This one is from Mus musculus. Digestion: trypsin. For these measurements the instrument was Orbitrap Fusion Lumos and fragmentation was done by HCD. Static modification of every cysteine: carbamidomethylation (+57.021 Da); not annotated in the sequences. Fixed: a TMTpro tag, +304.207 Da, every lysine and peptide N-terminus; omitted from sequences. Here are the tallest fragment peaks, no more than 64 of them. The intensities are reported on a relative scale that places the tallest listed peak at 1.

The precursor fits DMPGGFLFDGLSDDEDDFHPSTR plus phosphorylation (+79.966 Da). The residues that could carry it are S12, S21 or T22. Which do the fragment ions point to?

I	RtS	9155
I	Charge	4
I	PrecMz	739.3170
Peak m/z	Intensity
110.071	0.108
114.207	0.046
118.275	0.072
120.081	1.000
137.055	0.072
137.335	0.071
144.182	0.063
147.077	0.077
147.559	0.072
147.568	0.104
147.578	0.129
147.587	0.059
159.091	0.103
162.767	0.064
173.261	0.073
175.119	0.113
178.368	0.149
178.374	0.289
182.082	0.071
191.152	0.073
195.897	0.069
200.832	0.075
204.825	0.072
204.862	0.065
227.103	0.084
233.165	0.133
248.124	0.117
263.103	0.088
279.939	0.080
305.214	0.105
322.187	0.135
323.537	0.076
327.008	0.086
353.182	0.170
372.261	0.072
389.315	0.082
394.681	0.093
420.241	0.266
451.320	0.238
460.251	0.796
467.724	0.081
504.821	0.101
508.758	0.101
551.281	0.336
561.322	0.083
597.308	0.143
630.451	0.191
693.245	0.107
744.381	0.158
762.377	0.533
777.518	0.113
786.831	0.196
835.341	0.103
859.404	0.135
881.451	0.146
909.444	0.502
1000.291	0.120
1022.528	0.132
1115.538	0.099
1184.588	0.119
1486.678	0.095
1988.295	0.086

Localized to S12: DMPGGFLFDGLS[Phospho]DDEDDFHPSTR. The ions y4 at 460.251, y5 at 597.308 and y7 at 859.404 fit S12 and not S21. Supporting ion data: y4 at 460.251, y5 at 597.308 and y7 at 859.404. Fit: S12, not T22.

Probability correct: 0.99
Identified fragments: {"Imm-H": 110.071, "Imm-F": 120.081, "y1": 175.119, "int FD": 263.103, "intact tag": 305.214, "b1": 420.241, "y4": 460.251, "b2": 551.281, "y5": 597.308, "y6": 744.381, "b5": 762.377, "y14-98^2": 786.831, "y7": 859.404, "a6": 881.451, "b6": 909.444, "b7": 1022.528}